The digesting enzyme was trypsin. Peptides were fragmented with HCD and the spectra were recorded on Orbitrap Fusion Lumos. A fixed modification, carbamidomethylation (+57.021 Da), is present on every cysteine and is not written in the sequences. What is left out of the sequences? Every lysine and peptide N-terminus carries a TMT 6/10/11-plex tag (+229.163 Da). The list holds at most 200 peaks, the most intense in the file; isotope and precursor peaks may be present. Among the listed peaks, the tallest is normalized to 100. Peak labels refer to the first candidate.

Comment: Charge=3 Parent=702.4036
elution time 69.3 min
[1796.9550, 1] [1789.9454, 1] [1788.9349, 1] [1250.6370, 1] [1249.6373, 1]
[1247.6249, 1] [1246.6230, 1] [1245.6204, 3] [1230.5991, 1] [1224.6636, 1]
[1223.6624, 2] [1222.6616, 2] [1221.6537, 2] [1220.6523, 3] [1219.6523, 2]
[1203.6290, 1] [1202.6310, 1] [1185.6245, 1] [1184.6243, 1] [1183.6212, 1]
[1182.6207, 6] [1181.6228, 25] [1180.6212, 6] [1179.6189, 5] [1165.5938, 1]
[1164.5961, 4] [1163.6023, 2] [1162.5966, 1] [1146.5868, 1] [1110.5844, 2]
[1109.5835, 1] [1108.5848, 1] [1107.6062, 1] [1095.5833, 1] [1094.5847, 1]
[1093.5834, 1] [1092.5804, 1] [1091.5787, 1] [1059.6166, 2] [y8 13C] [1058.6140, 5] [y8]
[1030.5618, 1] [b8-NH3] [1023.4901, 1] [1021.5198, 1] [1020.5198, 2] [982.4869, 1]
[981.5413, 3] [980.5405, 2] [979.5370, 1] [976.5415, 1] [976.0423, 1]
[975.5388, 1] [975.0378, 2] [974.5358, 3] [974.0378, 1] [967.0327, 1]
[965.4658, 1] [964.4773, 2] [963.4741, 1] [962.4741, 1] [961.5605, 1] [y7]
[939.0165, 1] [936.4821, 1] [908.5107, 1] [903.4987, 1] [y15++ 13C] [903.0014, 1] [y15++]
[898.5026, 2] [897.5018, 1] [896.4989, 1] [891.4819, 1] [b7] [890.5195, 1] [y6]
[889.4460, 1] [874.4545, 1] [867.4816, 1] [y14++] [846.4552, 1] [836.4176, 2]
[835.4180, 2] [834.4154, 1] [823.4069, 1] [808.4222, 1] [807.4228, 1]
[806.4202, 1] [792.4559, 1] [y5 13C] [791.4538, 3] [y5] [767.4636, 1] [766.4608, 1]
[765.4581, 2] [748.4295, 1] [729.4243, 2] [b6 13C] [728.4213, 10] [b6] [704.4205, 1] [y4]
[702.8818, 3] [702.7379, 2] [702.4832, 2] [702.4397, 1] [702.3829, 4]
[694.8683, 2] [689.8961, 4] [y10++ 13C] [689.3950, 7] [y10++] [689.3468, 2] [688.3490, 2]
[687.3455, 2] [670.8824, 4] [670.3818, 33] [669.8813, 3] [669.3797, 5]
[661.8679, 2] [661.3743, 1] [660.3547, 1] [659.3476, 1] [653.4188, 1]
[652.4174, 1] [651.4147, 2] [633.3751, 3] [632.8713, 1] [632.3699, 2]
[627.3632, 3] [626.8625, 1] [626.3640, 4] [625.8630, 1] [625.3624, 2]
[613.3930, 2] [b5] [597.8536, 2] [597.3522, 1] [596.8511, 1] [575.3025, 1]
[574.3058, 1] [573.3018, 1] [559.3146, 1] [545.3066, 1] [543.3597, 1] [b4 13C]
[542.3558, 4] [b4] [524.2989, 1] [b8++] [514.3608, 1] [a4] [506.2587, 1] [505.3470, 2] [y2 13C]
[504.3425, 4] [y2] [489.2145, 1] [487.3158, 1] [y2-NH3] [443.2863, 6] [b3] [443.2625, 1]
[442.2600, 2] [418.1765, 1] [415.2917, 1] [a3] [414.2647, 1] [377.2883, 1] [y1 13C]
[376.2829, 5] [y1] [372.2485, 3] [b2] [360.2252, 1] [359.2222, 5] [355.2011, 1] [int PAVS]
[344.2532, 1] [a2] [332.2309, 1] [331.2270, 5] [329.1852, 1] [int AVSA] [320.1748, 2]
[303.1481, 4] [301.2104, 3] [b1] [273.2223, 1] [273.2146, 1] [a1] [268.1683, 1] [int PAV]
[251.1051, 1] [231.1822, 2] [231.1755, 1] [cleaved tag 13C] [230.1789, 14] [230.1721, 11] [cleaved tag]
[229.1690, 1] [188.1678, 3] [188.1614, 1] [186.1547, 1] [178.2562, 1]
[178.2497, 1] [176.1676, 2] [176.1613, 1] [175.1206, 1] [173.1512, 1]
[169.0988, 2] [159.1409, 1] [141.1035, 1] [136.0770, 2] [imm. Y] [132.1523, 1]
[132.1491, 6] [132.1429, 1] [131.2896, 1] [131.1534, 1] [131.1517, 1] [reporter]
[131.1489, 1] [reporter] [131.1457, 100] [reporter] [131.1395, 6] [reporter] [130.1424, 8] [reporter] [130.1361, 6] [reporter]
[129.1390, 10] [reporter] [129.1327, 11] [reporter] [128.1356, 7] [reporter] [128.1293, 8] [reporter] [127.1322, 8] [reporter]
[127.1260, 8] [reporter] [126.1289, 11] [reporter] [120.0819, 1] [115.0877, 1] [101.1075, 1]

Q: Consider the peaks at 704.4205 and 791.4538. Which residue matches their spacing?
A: Gap: 87.0333 | Match: serine (S) | Residue mass: 87.0320

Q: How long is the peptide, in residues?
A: Residues: 16.

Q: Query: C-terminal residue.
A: The residue is lysine (K).

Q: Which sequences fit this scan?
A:
1. AAAVADYRPAVSAEQK, almost certain

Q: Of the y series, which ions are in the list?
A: y1, y2, y4, y5, y6, y7, y8, y10, y14 and y15.